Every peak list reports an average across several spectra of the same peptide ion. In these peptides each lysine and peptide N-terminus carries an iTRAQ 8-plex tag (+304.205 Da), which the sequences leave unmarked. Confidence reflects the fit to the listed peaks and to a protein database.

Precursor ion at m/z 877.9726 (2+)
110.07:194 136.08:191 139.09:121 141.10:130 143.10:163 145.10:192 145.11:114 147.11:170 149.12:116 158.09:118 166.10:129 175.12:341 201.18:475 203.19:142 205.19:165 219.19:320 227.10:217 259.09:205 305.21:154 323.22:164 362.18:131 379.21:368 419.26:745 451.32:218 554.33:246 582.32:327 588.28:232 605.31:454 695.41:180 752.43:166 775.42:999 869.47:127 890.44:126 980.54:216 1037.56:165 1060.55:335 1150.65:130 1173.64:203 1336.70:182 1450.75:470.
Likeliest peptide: NYLGIDGIPEFGR (confidence 99%)
PTMs: only the fixed ones; Molecular formula: C73[13C]7H123N20[15N]O23; Calculated mass: 1753.9306 Da; Bonds covered: 10 of 12; Source protein: Aspartate aminotransferase (aspC, P00509); Location: 64-76; Protein's organism: Escherichia coli; Order not fixed by the main ion series: P9-E10, F11-G12
Peak assignments:
| m/z | ion |
|---|---|
| 136.08 | imm(Y) |
| 158.09 | y1-NH3 |
| 175.12 | y1 |
| 227.10 | int(PE) |
| 305.21 | intact tag |
| 362.18 | y3-NH3 |
| 379.21 | y3 |
| 419.26 | b1 |
| 554.33 | a2 |
| 582.32 | b2 |
| 588.28 | y5-NH3 |
| 605.31 | y5 |
| 695.41 | b3 |
| 752.43 | b4 |
| 775.42 | y7 |
| 869.47 | prec-NH3++ |
| 890.44 | y8 |
| 980.54 | b6 |
| 1037.56 | b7 |
| 1060.55 | y10 |
| 1150.65 | b8 |
| 1173.64 | y11 |
| 1336.70 | y12 |

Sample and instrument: Sample from Escherichia coli. Tandem mass spectra were obtained by HCD.